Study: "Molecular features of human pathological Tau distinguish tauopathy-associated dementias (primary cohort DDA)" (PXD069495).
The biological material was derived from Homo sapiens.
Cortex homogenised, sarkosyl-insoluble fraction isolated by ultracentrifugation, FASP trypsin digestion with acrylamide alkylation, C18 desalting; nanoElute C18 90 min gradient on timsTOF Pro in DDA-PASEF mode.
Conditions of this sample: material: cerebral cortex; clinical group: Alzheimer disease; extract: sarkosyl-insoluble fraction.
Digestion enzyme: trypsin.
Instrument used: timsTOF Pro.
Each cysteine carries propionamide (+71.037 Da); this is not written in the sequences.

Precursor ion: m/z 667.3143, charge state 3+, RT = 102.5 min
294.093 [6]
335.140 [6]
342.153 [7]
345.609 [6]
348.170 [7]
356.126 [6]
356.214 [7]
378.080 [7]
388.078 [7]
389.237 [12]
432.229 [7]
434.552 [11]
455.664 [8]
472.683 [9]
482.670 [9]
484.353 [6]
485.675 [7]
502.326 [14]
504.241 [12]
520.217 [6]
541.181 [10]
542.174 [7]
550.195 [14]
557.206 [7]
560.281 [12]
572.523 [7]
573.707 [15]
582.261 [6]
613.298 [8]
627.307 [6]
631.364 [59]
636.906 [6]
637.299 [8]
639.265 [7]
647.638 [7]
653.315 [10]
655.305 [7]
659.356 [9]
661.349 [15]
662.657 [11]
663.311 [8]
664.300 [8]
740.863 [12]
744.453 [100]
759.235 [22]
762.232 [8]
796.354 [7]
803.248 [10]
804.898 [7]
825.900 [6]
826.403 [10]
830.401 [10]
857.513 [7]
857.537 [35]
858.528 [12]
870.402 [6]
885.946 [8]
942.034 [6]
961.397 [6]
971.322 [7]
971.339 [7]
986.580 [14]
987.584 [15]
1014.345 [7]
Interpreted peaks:
m/z 389.24: y3 +LEK
m/z 502.33: y4 +L
m/z 631.36: y5 +E
m/z 744.45: y6 +I
m/z 857.54: y7 +L
m/z 986.58: y8 +E
m/z 825.90: y14²⁺
m/z 803.25: b7
m/z 1014.35: b9 +PN
m/z 826.40: y14²⁺ iso1
m/z 987.58: y8 iso1
Possible identities:
  AFMTADLPNELIELLEK with an iron(III) ion in place of three protons (+52.911 Da); the site is not settled [90%]
Neutral mass: 1998.921 Da